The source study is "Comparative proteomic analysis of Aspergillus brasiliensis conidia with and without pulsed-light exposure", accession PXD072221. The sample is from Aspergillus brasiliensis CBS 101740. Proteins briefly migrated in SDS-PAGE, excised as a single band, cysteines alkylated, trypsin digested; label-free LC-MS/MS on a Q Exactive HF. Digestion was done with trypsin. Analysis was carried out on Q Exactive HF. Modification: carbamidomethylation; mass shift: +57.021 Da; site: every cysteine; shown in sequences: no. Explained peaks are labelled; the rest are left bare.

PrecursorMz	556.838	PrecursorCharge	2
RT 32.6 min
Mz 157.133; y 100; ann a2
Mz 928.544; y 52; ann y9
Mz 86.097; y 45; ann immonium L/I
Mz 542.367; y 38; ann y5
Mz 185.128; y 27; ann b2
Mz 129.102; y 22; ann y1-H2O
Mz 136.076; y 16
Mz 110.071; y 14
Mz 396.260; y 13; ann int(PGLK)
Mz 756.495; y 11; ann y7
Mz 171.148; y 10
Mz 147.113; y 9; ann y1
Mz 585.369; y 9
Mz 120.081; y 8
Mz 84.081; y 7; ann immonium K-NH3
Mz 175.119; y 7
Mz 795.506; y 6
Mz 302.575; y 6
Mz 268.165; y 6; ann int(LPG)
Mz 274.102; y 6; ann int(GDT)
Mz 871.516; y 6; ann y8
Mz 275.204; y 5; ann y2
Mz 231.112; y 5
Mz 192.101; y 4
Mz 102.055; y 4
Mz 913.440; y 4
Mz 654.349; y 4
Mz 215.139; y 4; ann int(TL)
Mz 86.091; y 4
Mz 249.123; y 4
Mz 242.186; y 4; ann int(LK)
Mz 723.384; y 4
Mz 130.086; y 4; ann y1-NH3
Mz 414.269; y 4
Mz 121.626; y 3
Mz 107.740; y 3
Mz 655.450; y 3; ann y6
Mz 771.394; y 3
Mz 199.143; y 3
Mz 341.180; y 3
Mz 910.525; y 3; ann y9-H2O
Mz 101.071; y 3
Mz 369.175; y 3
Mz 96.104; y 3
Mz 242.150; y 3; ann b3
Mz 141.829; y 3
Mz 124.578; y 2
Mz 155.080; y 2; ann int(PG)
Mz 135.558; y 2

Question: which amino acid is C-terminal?
K (lysine).

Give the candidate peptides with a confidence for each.
AIGDTLPGLKK
How sure: very high, 99%

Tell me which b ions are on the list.
b2 and b3.

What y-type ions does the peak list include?
y1, y2, y5, y6, y7, y8 and y9.

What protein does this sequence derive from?
Uncharacterized protein (ASPBRDRAFT_193969, A0A1L9UUE7), residues 1277 to 1287.